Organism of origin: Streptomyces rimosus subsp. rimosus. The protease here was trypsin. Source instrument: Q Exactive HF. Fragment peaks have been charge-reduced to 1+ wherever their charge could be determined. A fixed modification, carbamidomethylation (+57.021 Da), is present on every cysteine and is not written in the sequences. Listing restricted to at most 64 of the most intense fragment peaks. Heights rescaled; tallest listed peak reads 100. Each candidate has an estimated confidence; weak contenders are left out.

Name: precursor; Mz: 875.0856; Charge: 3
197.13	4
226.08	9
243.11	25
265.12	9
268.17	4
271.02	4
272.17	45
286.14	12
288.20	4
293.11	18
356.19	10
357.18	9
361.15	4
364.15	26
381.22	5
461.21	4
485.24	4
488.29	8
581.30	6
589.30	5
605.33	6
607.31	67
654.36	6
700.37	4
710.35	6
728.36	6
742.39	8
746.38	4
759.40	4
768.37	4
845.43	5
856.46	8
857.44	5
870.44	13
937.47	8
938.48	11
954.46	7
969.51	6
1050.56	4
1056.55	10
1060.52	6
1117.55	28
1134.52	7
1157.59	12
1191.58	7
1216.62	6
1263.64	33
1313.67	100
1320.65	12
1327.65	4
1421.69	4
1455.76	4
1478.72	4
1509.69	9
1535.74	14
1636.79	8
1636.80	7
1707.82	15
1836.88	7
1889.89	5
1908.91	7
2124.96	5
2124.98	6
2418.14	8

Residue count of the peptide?
Peptide length = 24 residues.

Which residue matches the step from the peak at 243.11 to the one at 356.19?
Observed 113.08, residue mass 113.08, matched to leucine or isoleucine (L/I).

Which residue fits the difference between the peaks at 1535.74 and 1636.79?
A gap of 101.05 fits threonine (T), residue mass 101.05.

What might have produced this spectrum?
NQLSCIAEATGGTYTSVQHTSELR (very high, 99%)

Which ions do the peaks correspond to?
y2 +LR (288.20) | y5 +TSE (605.33) | y6 +H (742.39) | y7 +Q (870.44) | y8 +V (969.51) | y9 +S (1056.55) | y10 +T (1157.59) | y11 +Y (1320.65) | y12 +T (1421.69) | y13 +G (1478.72) | y14 +G (1535.74) | y14(2+) (768.37) | y15 +T (1636.79) | y16 +A (1707.82) | y17 +E (1836.88) | y18(2+) +A (954.46) | y21(2+) +SCI (1134.52) | b2 +NQ (243.11) | b3 +L (356.19) | y18-H2O (1889.89) | b2-NH3 (226.08) | internal-LSC (361.15)